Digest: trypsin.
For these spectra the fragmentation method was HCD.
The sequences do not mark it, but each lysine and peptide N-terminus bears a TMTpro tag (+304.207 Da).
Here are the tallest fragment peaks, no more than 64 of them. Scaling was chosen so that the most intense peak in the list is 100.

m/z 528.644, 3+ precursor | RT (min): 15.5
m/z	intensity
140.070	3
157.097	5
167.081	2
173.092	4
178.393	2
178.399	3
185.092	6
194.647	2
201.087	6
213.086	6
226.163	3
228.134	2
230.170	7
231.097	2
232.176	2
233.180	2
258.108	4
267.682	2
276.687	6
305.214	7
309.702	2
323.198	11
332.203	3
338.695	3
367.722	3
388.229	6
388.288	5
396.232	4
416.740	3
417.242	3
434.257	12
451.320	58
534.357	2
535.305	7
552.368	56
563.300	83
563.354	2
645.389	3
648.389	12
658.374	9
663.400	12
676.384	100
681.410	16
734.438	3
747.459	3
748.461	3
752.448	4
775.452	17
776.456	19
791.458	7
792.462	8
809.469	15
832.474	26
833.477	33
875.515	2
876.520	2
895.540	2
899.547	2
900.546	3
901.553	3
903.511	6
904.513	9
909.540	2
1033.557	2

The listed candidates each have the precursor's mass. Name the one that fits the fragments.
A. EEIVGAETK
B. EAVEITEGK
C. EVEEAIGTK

Select A (EEIVGAETK). Matches (b and y ions) = 13 for A, 3 for B and 5 for C.

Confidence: very strong, 99%
Fragment assignments:
451.320: y(1)+ +K
226.163: y(1)++
552.368: y(2)+ +T
276.687: y(2)++
681.410: y(3)+ +E
752.448: y(4)+ +A
809.469: y(5)+ +G
434.257: b(1)+ +E
563.300: b(2)+ +E
676.384: b(3)+ +I
775.452: b(4)+ +V
832.474: b(5)+ +G
903.511: b(6)+ +A
534.357: y(2)-H2O+
267.682: y(2)-H2O++
663.400: y(3)-H2O+
332.203: y(3)-H2O++
734.438: y(4)-H2O+
367.722: y(4)-H2O++
791.458: y(5)-H2O+
396.232: y(5)-H2O++
658.374: b(3)-H2O+
535.305: a(2)+
648.389: a(3)+
747.459: a(4)+
875.515: a(6)+
792.462: precursor++
157.097: int. VG
173.092: int. AE-CO
201.087: int. AE
213.086: int. ET-H2O
228.134: int. VGA
231.097: int. ET
258.108: int. GAE
305.214: whole tag
876.520: a(6)+ isotope